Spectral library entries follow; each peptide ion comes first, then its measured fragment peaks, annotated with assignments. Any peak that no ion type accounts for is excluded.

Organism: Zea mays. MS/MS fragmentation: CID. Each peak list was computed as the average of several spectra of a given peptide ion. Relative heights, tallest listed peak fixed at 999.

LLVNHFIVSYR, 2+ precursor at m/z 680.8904
-----
199.178 [212] [a(2)];
321.147 [138] [y(2)-NH3];
425.211 [406] [y(3)];
461.250 [190] [y(7)²⁺];
498.247 [118] [internal VNHF];
512.258 [97] [internal NHFI];
518.265 [295] [y(8)²⁺];
524.281 [291] [y(4)];
549.346 [80] [a(5)];
567.799 [585] [y(9)²⁺];
568.294 [84] [y(9)²⁺+i];
577.333 [511] [b(5)];
585.318 [86] [b(10)-NH3²⁺];
615.832 [153] [y(10)-NH3²⁺];
624.340 [455] [y(10)²⁺];
637.358 [260] [y(5)];
671.867 [199] [precursor-H2O²⁺];
672.367 [717] [precursor-NH3²⁺];
707.390 [73] [b(6)-NH3];
724.410 [178] [b(6)];
784.425 [999] [y(6)];
837.484 [105] [b(7)];
921.485 [632] [y(7)];
1035.525 [722] [y(8)];
1134.584 [197] [y(9)]
-----
P(correct): 99%

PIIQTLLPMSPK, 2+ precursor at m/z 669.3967
-----
211.138 [123] [b(2)];
226.148 [154] [y(2)-H2O];
244.161 [109] [y(2)];
324.221 [165] [b(3)];
331.190 [192] [y(3)];
424.287 [31] [a(4)];
425.269 [75] [internal TLLP];
452.279 [322] [b(4)];
462.231 [31] [y(4)];
498.774 [85] [y(9)-H2O²⁺];
525.327 [40] [a(5)];
535.312 [113] [b(5)-H2O];
553.327 [270] [b(5)];
555.805 [113] [y(10)-NH3²⁺];
559.282 [999] [y(5)];
564.317 [124] [y(10)²⁺];
648.397 [158] [b(6)-H2O];
660.379 [130] [precursor-H2O²⁺];
660.871 [140] [precursor-NH3²⁺];
666.409 [287] [b(6)];
672.363 [526] [y(6)];
751.491 [71] [a(7)];
761.482 [58] [b(7)-H2O];
762.453 [86] [b(7)-NH3];
779.495 [270] [b(7)];
785.451 [432] [y(7)];
868.490 [38] [y(8)-H2O];
886.495 [727] [y(8)];
996.543 [81] [y(9)-H2O];
997.534 [214] [y(9)-NH3];
998.554 [73] [y(9)-NH3+i];
1014.555 [813] [y(9)];
1109.616 [54] [y(10)-H2O];
1110.618 [59] [y(10)-NH3];
1127.634 [774] [y(10)]
-----
P(correct): 99%

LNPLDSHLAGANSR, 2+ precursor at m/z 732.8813
-----
325.181 [30] [b(3)];
326.167 [76] [internal PLD];
504.246 [112] [y(5)];
553.291 [31] [b(5)];
558.254 [33] [y(6)-NH3];
575.284 [195] [y(6)];
610.306 [88] [y(12)-H2O²⁺];
619.309 [999] [y(12)²⁺];
663.337 [44] [internal PLDSHL];
676.329 [133] [y(13)²⁺];
688.366 [288] [y(7)];
723.860 [144] [precursor-H2O²⁺];
777.377 [70] [b(7)];
825.418 [186] [y(8)];
890.464 [87] [b(8)];
912.451 [93] [y(9)];
1027.476 [121] [y(10)];
1237.605 [147] [y(12)];
1238.629 [40] [y(12)+i]
-----
P(correct): 99%